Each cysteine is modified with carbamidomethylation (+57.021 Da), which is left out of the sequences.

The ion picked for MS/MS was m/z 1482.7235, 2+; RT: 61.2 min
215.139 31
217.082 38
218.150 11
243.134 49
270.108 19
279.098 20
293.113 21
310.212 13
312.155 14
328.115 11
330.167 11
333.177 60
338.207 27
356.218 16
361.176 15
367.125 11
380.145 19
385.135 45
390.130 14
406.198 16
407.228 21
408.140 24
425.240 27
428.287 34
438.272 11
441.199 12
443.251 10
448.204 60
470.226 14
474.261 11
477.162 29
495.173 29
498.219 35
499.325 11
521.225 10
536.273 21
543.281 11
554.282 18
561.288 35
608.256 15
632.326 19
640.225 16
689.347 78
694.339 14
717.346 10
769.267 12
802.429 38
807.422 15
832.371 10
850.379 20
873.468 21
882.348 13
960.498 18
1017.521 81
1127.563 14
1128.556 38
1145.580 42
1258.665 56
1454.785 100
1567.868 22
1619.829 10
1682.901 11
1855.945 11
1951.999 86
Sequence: ELLSEYDYPGDDLPVIQGSALGALN[+0.9840]GEK
Estimated confidence: near certain, 99%
Mods: deamidation on N25
Precursor error: +1.2 ppm
Backbone bonds with an ion: 19 of 27
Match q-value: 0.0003
Protein's organism: Aliivibrio salmonicida
Peak annotations: {"333.177": "y3 +GEK", "448.204": "y4 +N[+0.9840]", "561.288": "y5 +L", "632.326": "y6 +A", "689.347": "y7 +G", "802.429": "y8 +L", "873.468": "y9 +A", "960.498": "y10 +S", "1017.521": "y11 +G", "1145.580": "y12 +Q", "1258.665": "y13 +I", "1454.785": "y15 +PV", "1567.868": "y16 +L", "1682.901": "y17 +D", "1951.999": "y20 +PGD", "243.134": "b2 +EL", "356.218": "b3 +L", "443.251": "b4 +S", "850.379": "b7 +EYD", "543.281": "y5-18", "1127.563": "y12-18", "1128.556": "y12-17", "338.207": "b3-18", "425.240": "b4-18", "554.282": "b5-18", "717.346": "b6-18", "832.371": "b7-18", "215.139": "a2", "217.082": "internal SE", "270.108": "internal PGD", "279.098": "internal YD", "293.113": "internal EY", "310.212": "internal LPV", "312.155": "internal LSE-18", "330.167": "internal LSE", "380.145": "internal SEY", "385.135": "internal PGDD", "390.130": "internal EYD-18", "408.140": "internal EYD", "438.272": "internal PVIQ", "441.199": "internal DDLP", "495.173": "internal SEYD", "498.219": "internal PGDDL"}

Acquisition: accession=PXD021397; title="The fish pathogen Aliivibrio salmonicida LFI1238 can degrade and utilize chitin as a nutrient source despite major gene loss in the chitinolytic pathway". Organism: Aliivibrio salmonicida LFI1238. Cultures in minimal medium with 1% beta-chitin harvested at mid-exponential phase; supernatant, pellet and chitin-bound fractions; BugBuster lysis, TCA precipitation, short SDS-gel cleanup, in-gel trypsin digestion, C18 ZipTip; label-free LC-MS/MS on Q Exactive. Digestion: trypsin. Fragmentation by HCD; spectra measured on Q Exactive.